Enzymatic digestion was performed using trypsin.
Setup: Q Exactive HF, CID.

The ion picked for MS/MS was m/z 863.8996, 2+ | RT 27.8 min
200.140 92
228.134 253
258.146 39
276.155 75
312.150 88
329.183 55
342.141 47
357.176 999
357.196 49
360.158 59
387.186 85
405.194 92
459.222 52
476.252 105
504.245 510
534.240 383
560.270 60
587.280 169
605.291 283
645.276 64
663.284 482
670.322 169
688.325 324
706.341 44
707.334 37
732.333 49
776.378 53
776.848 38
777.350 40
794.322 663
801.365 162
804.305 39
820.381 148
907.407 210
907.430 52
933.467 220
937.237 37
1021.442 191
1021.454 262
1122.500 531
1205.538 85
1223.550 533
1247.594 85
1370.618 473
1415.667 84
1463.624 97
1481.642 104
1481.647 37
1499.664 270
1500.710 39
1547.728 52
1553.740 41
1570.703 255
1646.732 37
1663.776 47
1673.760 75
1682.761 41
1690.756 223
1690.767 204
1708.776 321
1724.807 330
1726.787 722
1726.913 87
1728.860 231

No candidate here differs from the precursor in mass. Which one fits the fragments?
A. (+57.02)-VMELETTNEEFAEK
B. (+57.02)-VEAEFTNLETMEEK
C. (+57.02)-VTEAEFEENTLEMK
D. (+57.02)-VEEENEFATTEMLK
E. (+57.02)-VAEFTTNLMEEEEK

Best fit: E

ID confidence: strong, 90%
What each peak is: 357.18 = b3+, 1726.79 = p+, 794.32 = y6+, 1223.55 = y10+, 1122.50 = y9+, 504.25 = b4+, 663.28 = y5+, 1370.62 = y11+, 534.24 = y4+, 688.33 = b6-H2O+, 605.29 = b5+, 1499.66 = y12+, 1021.45 = y8+, 1570.70 = y13+, 228.13 = b2+, 933.47 = b8+, 907.41 = y7+, 587.28 = b5-H2O+, 820.38 = b7+, 476.25 = a4+, 405.19 = y3+, 200.14 = a2+, 1205.54 = y10-H2O+, 387.19 = y3-H2O+, 276.16 = y2+, 645.28 = y5-H2O+, 329.18 = a3+, 706.34 = b6+, 777.35 = y13-H2O++ iso1, 258.15 = y2-H2O+, 776.85 = y13-H2O++, 1481.65 = y12-H2O+